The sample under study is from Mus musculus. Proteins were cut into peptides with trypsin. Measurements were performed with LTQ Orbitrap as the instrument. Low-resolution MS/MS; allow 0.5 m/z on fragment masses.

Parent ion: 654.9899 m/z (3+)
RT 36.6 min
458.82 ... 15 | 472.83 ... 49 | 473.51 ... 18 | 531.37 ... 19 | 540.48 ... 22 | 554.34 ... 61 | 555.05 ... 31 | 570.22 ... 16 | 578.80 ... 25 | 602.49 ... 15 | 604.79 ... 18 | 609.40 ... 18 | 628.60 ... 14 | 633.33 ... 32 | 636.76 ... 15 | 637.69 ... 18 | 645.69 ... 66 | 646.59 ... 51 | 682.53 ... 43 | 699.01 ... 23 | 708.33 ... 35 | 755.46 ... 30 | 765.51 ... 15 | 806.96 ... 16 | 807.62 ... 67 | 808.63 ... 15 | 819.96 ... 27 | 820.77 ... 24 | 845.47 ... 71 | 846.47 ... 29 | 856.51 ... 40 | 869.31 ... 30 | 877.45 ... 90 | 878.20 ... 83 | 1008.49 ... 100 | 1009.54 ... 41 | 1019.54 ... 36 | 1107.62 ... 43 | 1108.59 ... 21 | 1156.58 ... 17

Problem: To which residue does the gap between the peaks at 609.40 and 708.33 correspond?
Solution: A difference of 98.93 is observed; it matches valine (V), residue mass 99.07.

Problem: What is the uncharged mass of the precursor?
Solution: 1961.948 Da [(m/z − 1.00728) × 3].

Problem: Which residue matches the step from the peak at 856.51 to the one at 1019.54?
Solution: The gap equals 163.03 and corresponds to tyrosine (Y), which has a residue mass of 163.06.

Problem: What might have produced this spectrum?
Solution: R[Label:13C(6)]GQTC[Carbamidomethyl]VVHYTGMLEDGK[Label:13C(6)] - firm, 99%

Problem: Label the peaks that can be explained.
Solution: 755.46: y7, 856.51: y8, 1019.54: y9, 1156.58: y10, 578.80: y10++, 628.60: y11++, 609.40: b5, 708.33: b6, 807.62: b7, 472.83: b8++, 1107.62: b9, 554.34: b9++, 633.33: b11++, 699.01: b12++, 819.96: b14++, 877.45: b15++, 1108.59: b9 M+1

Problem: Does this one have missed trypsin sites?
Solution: No missed cleavages.